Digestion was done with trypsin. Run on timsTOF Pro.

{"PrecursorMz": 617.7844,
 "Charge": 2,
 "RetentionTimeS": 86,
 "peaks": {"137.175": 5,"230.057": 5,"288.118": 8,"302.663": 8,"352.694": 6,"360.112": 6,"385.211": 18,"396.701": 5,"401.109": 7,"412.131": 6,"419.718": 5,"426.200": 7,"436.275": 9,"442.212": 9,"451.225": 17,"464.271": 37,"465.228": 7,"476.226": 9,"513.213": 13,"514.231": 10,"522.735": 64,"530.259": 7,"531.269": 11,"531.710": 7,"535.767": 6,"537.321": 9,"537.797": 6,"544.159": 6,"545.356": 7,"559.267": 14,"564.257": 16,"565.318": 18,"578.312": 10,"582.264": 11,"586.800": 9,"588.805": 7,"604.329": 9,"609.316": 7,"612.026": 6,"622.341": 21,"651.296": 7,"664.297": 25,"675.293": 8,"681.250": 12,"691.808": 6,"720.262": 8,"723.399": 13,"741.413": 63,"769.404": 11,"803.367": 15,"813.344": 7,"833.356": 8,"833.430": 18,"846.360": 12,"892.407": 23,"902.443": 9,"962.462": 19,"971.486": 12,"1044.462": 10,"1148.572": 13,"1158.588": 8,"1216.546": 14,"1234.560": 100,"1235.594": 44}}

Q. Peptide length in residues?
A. The peptide is 11 residues long.

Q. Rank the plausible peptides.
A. RVAHTGFC[Carbamidomethyl]DTA (0.98)

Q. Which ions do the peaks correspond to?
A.
y3-H2O: 288.118
b7 2+: 385.211
a4: 436.275
b4: 464.271
b8 2+: 465.228
b9 2+: 522.735
a5: 537.321
b10-H2O 2+: 564.257
b5: 565.318
b6-H2O: 604.329
b6: 622.341
a7: 741.413
b7: 769.404
b9: 1044.462
precursor: 1234.560

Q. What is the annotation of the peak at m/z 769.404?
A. The peak at m/z 769.404 is the ion b7, which here means the first 7 residues (RVAHTGF), charge 1+.

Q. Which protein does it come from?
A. Plasma retinol-binding protein II (LOC113056373, A0A6P6L332, Carassius auratus), residues 193 to 203 (not unique: other genes encoding it, 2).